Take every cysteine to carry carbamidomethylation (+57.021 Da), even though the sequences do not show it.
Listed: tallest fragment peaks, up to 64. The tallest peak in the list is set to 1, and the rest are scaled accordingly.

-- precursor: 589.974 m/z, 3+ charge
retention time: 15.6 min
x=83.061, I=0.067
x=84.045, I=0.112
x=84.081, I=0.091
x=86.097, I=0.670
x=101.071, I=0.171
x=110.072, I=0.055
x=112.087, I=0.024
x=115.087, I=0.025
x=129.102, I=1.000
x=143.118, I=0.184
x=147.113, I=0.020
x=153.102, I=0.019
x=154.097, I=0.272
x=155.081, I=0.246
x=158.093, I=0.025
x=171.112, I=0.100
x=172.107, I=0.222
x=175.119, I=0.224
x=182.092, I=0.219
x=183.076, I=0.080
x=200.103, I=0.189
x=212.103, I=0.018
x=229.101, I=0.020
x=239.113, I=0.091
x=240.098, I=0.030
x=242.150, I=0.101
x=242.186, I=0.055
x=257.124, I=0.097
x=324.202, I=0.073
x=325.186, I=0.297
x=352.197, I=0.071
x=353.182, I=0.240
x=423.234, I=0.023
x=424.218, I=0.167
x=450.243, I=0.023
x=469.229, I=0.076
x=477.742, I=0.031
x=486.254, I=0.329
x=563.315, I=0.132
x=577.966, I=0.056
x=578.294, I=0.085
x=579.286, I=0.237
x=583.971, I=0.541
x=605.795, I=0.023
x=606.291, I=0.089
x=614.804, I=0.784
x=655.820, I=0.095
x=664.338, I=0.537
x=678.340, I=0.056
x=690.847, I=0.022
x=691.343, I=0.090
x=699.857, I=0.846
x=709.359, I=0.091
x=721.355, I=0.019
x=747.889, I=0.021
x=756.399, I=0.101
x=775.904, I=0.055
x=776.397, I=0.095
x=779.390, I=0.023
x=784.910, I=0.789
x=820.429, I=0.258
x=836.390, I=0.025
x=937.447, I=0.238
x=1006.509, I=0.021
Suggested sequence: QAGLAVAGEHRDSTLSR
Assignment confidence: 99%
Chemical formula: C72H122N26O26; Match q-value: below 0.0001; Observed mass: 1766.900 Da
Explained peaks: y13^2 = 699.86, y15^2 = 784.91, y11^2 = 614.80, imm L/I = 86.10, precursor-H2O^3 = 583.97, y12^2 = 664.34, y8^2 = 486.25, y16^2 = 820.43, b4-NH3 = 353.18, y10^2 = 579.29, y1 = 175.12, a2 = 172.11, b2-H2O = 182.09, b2 = 200.10, internal GL-CO = 143.12, a1 = 101.07, b5-NH3 = 424.22, y5 = 563.32, imm E-H2O = 84.05, internal AGL = 242.15, y14^2 = 756.40, internal GL = 171.11, b3 = 257.12, y12-NH3^2 = 655.82, y15-NH3^2 = 776.40, b3-H2O = 239.11, y13-NH3^2 = 691.34, y11-NH3^2 = 606.29, b2-NH3 = 183.08, b4-H2O = 352.20, y6 = 678.34, imm H = 110.07, y15-H2O^2 = 775.90, y8-NH3^2 = 477.74, b3-NH3 = 240.10, y1-NH3 = 158.09, imm R-NH3 = 112.09, b5-H2O = 423.23, y11-H2O^2 = 605.80, y13-H2O^2 = 690.85, y14-NH3^2 = 747.89

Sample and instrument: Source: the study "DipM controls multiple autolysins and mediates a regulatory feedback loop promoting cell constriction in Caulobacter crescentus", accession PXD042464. The sample was prepared from Caulobacter vibrioides. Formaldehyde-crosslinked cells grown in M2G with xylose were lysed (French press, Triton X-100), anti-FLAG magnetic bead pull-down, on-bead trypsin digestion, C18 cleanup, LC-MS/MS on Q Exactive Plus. Conditions of this sample: strain: NA1000 derivative; material: cells; extract: anti-FLAG co-immunoprecipitation after formaldehyde crosslinking. enzyme=trypsin. Instrument = Q Exactive Plus; fragmentation = HCD.